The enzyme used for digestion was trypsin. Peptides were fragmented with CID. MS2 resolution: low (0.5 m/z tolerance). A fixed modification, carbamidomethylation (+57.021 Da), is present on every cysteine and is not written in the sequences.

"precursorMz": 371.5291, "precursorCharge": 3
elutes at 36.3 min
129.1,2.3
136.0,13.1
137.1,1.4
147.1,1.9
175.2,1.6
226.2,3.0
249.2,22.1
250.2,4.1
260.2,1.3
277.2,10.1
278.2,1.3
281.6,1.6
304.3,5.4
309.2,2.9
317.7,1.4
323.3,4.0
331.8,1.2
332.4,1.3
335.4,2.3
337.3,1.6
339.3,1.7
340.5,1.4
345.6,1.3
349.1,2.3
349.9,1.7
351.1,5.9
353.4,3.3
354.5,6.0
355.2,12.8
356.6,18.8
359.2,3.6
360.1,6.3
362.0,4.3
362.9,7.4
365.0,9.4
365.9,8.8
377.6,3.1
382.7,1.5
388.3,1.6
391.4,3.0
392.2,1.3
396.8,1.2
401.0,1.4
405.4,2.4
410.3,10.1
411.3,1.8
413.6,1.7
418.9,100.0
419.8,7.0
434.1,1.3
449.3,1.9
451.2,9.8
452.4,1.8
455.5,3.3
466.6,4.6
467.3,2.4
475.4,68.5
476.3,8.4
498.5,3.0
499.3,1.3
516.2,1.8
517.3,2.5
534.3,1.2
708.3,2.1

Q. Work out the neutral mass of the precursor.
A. A neutral mass of 1111.565 Da follows from (m/z − 1.00728) × 3.

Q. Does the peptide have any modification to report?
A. No, nothing to report.

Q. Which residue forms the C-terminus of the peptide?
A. The residue is arginine (R).

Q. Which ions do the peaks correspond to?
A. 418.9 y7++, 475.4 y8++, 249.2 a2, 136.0 Imm-Y, 355.2 y6++ or b6++, 277.2 b2

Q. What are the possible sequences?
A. YLKTMATER (98%)

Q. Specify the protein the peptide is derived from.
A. DNA excision repair protein ERCC-1 (CGI_10010498, K1PHM6), residues 41 to 49.

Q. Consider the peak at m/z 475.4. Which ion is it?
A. The peak at m/z 475.4 is the ion y8++, which here means the last 8 residues (LKTMATER), charge 2+.

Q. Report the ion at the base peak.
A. You are looking at y7++ at m/z 418.9, which corresponds to the last 7 residues (KTMATER), charge 2+.

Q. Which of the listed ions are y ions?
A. y7 and y8.